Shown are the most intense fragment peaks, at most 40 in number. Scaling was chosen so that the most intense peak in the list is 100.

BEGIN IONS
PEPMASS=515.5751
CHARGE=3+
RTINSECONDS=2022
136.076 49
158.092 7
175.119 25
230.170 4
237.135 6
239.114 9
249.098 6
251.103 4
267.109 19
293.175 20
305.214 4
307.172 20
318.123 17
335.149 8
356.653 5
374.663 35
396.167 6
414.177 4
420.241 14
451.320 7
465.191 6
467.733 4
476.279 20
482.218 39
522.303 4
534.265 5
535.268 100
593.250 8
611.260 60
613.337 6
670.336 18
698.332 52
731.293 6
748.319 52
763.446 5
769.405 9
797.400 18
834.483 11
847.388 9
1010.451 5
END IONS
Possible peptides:
1. [+304.2071]-DDYVHEFC[+57.0215]R, secure, 99%
Error: -1.0 ppm
Matched intensity: 84%
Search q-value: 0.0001
Observed mass: 1543.703 Da
Annotation: {"Y immonium": 136.076, "y1-NH3+": 158.092, "y1+": 175.119, "VH internal": 237.135, "HE-CO internal": 239.114, "HE-H2O internal": 249.098, "HE internal": 267.109, "whole tag": 305.214, "y2-NH3+": 318.123, "y2+": 335.149, "y5++": 374.663, "HEF-H2O internal": 396.167, "HEF internal": 414.177, "b1+": 420.241, "y3-NH3+": 465.191, "b5++": 467.733, "y3+": 482.218, "b2+": 535.268, "y4-H2O+": 593.250, "y4+": 611.260, "a3+": 670.336, "b3+": 698.332, "y5-NH3+": 731.293, "y5+": 748.319, "a4+": 769.405, "b4+": 797.400, "y6+": 847.388, "y7+": 1010.451}

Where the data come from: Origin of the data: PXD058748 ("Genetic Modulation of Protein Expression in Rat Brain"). Sample species: Rattus norvegicus. The sample: material: whole brain. Digestion: trypsin. Spectra were recorded on Orbitrap Fusion using HCD fragmentation.